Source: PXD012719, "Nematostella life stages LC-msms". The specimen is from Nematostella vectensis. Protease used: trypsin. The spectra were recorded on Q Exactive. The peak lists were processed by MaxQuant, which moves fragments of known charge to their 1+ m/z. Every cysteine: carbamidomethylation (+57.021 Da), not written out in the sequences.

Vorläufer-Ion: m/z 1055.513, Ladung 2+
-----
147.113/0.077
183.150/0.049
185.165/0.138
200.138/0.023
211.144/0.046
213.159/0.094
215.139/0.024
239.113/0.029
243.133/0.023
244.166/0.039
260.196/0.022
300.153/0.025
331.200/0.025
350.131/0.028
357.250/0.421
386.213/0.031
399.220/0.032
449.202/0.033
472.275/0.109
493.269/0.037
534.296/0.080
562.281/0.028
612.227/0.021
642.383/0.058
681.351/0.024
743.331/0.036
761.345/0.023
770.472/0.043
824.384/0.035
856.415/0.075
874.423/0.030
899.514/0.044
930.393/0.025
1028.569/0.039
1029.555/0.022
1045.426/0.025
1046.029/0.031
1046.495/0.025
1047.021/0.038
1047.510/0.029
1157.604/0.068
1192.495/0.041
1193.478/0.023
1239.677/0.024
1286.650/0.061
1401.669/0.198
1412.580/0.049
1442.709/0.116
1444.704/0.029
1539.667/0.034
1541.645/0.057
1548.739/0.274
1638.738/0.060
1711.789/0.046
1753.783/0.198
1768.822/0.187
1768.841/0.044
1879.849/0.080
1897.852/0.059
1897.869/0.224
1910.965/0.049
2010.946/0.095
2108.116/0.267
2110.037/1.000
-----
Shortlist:
1. VLEGYFDEEEEKAVDPIK	99%
Chemical formula: C95H144N20O34
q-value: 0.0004
Order taken from the database: none
What each peak is:
* 147.11 = y1
* 183.15 = internal-PI-CO
* 185.17 = a2
* 200.14 = internal-KA
* 211.14 = internal-PI
* 213.16 = b2
* 215.14 = internal-LE-CO
* 243.13 = internal-LE
* 260.20 = y2
* 300.15 = internal-LEG
* 350.13 = internal-EGY
* 357.25 = y3
* 399.22 = b4
* 472.28 = y4
* 562.28 = b5
* 642.38 = y6
* 761.35 = b13-H2O++
* 770.47 = y7
* 824.38 = b7
* 856.42 = y14++
* 899.51 = y8
* 1028.57 = y9
* 1046.50 = p-H2O++
* 1047.02 = p-NH3++
* 1157.60 = y10
* 1193.48 = b10-H2O
* 1286.65 = y11
* 1401.67 = y12
* 1539.67 = b13
* 1548.74 = y13
* 1638.74 = b14
* 1711.79 = y14
* 1753.78 = b15
* 1768.82 = y15
* 1879.85 = y16-H2O
* 1897.87 = y16
* 2010.95 = y17